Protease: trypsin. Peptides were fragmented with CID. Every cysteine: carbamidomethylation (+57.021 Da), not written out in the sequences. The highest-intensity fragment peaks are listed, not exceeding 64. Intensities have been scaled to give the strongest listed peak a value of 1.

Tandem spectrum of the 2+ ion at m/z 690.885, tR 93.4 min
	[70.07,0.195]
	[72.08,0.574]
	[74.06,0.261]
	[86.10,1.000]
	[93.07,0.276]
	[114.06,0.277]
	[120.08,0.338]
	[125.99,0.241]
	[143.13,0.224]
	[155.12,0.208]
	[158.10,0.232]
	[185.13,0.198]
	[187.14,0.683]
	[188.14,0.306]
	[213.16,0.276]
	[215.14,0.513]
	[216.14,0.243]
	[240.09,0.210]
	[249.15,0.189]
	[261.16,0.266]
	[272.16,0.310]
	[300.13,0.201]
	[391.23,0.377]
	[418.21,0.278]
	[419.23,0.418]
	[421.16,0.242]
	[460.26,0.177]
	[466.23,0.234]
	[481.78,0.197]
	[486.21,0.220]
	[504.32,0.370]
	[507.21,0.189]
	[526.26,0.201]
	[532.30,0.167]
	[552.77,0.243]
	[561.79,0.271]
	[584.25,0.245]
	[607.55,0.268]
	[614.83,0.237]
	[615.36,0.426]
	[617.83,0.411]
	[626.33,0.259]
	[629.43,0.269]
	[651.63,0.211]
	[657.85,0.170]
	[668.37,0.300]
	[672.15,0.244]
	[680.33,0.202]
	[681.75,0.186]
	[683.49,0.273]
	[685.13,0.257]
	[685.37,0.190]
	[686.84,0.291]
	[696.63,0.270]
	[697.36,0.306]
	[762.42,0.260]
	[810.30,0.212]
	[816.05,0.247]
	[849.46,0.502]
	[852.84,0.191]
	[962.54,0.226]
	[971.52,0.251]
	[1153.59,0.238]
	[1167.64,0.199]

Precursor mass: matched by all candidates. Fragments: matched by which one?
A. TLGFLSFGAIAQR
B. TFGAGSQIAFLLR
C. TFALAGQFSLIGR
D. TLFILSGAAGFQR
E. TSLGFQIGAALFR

Result: A, TLGFLSFGAIAQR. The counts of b and y ions that match are 9 for A, 0 for B, 0 for C, 1 for D and 0 for E.

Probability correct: 99%
Explained peaks:
mz,ion
86.10,imm. L/I
120.08,imm. F
187.14,a2
215.14,b2
272.16,b3
391.23,a4
419.23,b4
481.78,y9^2
504.32,a5
532.30,b5
615.36,y6
762.42,y7
849.46,y8
962.54,y9